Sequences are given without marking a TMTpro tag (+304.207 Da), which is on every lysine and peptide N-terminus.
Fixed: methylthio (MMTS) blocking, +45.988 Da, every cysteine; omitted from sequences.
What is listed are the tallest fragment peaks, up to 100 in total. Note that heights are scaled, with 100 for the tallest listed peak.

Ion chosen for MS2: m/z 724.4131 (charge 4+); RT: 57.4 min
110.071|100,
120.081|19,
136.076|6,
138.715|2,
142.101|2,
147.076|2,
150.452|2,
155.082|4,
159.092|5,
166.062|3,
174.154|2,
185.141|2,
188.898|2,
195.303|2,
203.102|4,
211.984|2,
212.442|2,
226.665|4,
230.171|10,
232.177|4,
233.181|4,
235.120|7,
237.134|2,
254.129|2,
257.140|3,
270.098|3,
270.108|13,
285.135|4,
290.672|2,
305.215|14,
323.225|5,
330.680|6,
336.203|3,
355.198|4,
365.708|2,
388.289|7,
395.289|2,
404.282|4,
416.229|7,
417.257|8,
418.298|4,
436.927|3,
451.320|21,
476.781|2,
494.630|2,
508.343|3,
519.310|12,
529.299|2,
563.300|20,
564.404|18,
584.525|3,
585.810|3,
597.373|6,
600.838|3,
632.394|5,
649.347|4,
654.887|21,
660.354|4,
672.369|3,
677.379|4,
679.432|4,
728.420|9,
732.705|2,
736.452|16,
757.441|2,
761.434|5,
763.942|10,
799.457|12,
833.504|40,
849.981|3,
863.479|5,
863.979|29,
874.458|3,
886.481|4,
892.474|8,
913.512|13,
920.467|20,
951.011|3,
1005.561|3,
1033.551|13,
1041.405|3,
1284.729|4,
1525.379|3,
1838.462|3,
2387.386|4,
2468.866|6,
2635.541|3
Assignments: {"451.320": "y1", "564.404": "y2", "679.432": "y3", "736.452": "y4", "833.504": "y5", "417.257": "y5(2+)", "404.282": "b1", "519.310": "b2", "632.394": "b3", "761.434": "b4", "597.373": "b5(2+)", "654.887": "b6(2+)", "728.420": "b7(2+)", "763.942": "b8(2+)", "799.457": "b9(2+)", "863.979": "b10(2+)", "913.512": "b11(2+)", "476.781": "y6-H2O(2+)", "155.082": "internal-PG", "235.120": "internal-HP", "237.134": "internal-VH", "270.108": "internal-PGD", "336.203": "internal-VVH", "677.379": "internal-EKD", "110.071": "immonium H", "120.081": "immonium F", "305.215": "whole tag"}
Peptide: VDLEKDFAAEVVHPGDLK (0.99)
Modifications: only the fixed ones | Formula: C113[13C]21H215N25[15N]6O38 | Theoretical neutral mass: 2893.6371 Da | Share of listed intensity explained: 61% | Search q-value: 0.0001 | Organism: Homo sapiens | Peptide ends: one end was not made by the enzyme

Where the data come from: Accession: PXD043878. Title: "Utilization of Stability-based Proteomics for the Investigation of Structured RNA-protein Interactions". The sample was obtained from Homo sapiens. Conditions of this sample: strain: LNCaP; material: nuclear lysate. Proteins were proteolysed with trypsin. Which instrument and fragmentation? Orbitrap Exploris 480 and HCD.